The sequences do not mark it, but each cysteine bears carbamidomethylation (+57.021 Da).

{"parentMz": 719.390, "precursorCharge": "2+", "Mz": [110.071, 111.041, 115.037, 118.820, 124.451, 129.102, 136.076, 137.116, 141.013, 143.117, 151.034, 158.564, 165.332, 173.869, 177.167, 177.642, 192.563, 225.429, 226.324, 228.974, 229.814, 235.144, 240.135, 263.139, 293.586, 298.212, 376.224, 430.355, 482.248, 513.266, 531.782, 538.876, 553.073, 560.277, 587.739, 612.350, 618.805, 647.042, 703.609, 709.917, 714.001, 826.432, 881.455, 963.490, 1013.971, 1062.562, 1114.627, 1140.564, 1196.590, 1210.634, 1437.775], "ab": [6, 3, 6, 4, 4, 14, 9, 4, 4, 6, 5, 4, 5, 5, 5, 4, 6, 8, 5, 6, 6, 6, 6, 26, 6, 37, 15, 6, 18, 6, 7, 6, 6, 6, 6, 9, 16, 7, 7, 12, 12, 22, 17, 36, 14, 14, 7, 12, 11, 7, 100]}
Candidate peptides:
1. VYIVHGVQEDLR[+10.0083] (confidence 99%)
Mods: a heavy SILAC label on R12; Chemical formula: C58[13C]6H102N14[15N]4O19; From protein: Exosome complex component RRP42 (EXOSC7, Q15024); Position in protein: 12-23; Organism: Homo sapiens; Precursor neutral mass: 1436.765 Da; Residues whose order the peaks leave open: V1-Y2, G6-D10, L11-R12
Ion assignments: 298.212 = y2 +LR[+10.0083]; 826.432 = y7; 963.490 = y8 +H; 482.248 = y8^2; 1062.562 = y9 +V; 531.782 = y9^2; 263.139 = b2 +VY; 376.224 = b3 +I; 612.350 = b5 +VH; 1140.564 = b10; 235.144 = a2; 1437.775 = p; 110.071 = immonium H; 136.076 = immonium Y

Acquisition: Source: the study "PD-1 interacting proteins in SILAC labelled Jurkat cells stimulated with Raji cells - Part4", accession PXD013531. The material is from Homo sapiens. Protease for the digest: trypsin. The mass spectrometer was Orbitrap Fusion Lumos. Where isotope peaks gave a fragment's charge, it was converted to its singly charged m/z.